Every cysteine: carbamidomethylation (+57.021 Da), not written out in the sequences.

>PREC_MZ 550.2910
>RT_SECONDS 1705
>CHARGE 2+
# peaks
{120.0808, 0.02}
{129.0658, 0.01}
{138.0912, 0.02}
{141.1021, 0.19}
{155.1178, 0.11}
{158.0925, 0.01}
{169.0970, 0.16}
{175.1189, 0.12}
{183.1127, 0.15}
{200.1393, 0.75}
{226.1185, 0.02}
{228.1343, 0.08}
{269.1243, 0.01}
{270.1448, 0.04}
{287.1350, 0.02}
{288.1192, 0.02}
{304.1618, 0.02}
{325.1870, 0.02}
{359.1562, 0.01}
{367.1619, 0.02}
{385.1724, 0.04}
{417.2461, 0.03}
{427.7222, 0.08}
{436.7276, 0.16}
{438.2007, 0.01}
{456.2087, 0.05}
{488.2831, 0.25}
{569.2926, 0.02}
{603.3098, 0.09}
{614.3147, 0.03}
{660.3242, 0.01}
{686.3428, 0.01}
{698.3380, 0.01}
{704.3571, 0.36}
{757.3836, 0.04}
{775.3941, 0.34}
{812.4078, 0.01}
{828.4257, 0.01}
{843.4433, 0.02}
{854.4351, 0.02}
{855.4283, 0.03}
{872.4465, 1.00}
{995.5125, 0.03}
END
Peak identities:
ion	m/z
PA-CO internal	141.1021
y1-NH3	158.0925
PA internal	169.0970
y1	175.1189
a2	200.1393
b2	228.1343
PAT internal	270.1448
y2-NH3	287.1350
ATD internal	288.1192
y2	304.1618
b3	325.1870
ATDA internal	359.1562
PATD internal	385.1724
y3	417.2461
y8-H2O^2	427.7222
y8^2	436.7276
PATDA internal	456.2087
y4	488.2831
PATDAI internal	569.2926
y5	603.3098
y6-H2O	686.3428
y6	704.3571
y7-H2O	757.3836
y7	775.3941
y8-H2O	854.4351
y8-NH3	855.4283
y8	872.4465
Best match: NLPATDAIQ[Deamidated]R
Confidence: secure
Modified residues: deamidation on Q9
Elemental formula: C46H78N14O17
Calculated monoisotopic mass: 1098.5669 Da
Bonds covered: 8 of 9
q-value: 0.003

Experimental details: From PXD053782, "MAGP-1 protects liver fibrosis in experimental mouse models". Sample organism: Mus musculus. The protease used was trypsin. The instrument was LTQ Orbitrap Elite, and the fragmentation method was HCD.